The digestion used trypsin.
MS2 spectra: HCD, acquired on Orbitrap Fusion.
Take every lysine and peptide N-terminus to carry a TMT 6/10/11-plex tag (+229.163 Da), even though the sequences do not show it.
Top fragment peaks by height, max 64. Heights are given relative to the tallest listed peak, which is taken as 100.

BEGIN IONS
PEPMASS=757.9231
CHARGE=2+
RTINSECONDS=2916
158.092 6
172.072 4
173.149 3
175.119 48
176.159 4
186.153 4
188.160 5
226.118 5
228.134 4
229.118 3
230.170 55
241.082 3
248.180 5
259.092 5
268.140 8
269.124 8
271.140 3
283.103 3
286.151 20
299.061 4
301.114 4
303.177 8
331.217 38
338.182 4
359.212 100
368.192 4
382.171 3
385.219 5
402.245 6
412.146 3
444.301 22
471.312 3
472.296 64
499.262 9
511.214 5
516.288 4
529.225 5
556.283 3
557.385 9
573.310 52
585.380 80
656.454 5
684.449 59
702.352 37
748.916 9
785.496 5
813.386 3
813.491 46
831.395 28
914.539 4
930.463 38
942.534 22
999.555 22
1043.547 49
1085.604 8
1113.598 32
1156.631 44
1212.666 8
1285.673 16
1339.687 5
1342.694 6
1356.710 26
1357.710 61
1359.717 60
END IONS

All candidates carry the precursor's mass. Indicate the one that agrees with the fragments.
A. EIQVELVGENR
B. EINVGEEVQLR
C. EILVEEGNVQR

C, sequence EILVEEGNVQR. Matched b and y ions stand at 5 for A, 5 for B and 19 for C.

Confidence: 99%
Fragment annotation:
m/z 175.119: y(1)
m/z 303.177: y(2)
m/z 402.245: y(3)
m/z 516.288: y(4)
m/z 573.310: y(5)
m/z 702.352: y(6)
m/z 831.395: y(7)
m/z 930.463: y(8)
m/z 1043.547: y(9)
m/z 1156.631: y(10)
m/z 359.212: b(1)
m/z 472.296: b(2)
m/z 585.380: b(3)
m/z 684.449: b(4)
m/z 813.491: b(5)
m/z 942.534: b(6)
m/z 999.555: b(7)
m/z 1113.598: b(8)
m/z 1212.666: b(9)
m/z 158.092: y(1)-NH3
m/z 286.151: y(2)-NH3
m/z 385.219: y(3)-NH3
m/z 499.262: y(4)-NH3
m/z 556.283: y(5)-NH3
m/z 813.386: y(7)-H2O
m/z 331.217: a(1)
m/z 444.301: a(2)
m/z 557.385: a(3)
m/z 656.454: a(4)
m/z 785.496: a(5)
m/z 914.539: a(6)
m/z 1085.604: a(8)
m/z 748.916: precursor-H2O++
m/z 172.072: internal-GN
m/z 228.134: internal-VQ
m/z 229.118: internal-VE
m/z 241.082: internal-EE-H2O
m/z 259.092: internal-EE
m/z 271.140: internal-GNV
m/z 283.103: internal-EGN-H2O
m/z 301.114: internal-EGN
m/z 230.170: tag ion